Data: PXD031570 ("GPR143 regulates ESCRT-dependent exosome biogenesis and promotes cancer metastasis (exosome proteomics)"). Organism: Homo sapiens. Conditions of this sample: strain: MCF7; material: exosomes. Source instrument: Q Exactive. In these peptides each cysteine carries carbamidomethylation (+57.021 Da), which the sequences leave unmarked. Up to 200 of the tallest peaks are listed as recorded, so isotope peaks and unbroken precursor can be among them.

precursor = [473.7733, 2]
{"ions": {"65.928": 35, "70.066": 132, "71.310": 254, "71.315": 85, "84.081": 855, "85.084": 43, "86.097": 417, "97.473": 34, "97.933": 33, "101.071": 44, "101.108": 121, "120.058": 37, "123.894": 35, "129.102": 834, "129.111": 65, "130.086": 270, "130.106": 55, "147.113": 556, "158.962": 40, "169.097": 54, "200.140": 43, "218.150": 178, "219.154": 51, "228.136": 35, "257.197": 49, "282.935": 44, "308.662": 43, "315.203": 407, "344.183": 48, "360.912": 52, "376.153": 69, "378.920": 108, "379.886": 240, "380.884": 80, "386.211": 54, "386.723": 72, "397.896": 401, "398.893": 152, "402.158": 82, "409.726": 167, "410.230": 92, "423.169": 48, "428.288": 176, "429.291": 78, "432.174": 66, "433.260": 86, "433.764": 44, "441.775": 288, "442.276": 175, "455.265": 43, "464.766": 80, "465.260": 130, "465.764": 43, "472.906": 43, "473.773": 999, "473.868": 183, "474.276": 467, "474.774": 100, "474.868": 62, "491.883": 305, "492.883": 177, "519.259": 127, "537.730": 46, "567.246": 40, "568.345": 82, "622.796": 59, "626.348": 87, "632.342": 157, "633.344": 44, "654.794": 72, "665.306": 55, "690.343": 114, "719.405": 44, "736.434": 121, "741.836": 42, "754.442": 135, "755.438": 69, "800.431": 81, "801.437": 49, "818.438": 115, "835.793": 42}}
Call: KKM(+15.99)DIPAK (firm, 99%)
Mods: oxidation on M3 | Chemical formula: C41H75N11O12S | Theoretical neutral mass: 945.5317 Da | Precursor error: +0.3 ppm | Share of listed intensity explained: 70% | Protein: RNA-binding protein RO60 (RO60, P10155) | Position in protein: 488-495 | Species: Homo sapiens | Neutral mass: 945.532 Da | Order not shown by the fragments: M3-D4
Ion assignments: 70.066 (imm(P)), 84.081 (imm(K-NH3)), 85.084 (imm(K-NH3) M+1), 86.097 (imm(L/I)), 101.108 (a1), 129.102 (y1-H2O), 130.086 (y1-NH3), 130.106 (y1-H2O M+1), 147.113 (y1), 200.140 (y2-H2O), 218.150 (y2), 219.154 (y2 M+1), 257.197 (b2), 315.203 (y3), 376.153 (int(M(+15.99)DI)), 409.726 (y7++), 410.230 (y7++ M+1), 428.288 (y4), 429.291 (y4 M+1), 441.775 (prec-CH4SO++), 442.276 (prec-CH4SO++ M+1), 455.265 (b4-CH4SO), 464.766 (prec-H2O++), 465.260 (prec-NH3++), 465.764 (prec-NH3++ M+1), 473.773 (prec++), 474.276 (prec++ M+1), 474.774 (prec++ M+2), 519.259 (b4), 568.345 (b5-CH4SO), 626.348 (y6-CH4SO), 632.342 (b5), 633.344 (b5 M+1), 690.343 (y6), 736.434 (b7-CH4SO), 754.442 (y7-CH4SO), 755.438 (y7-CH4SO M+1), 800.431 (b7), 801.437 (b7 M+1), 818.438 (y7)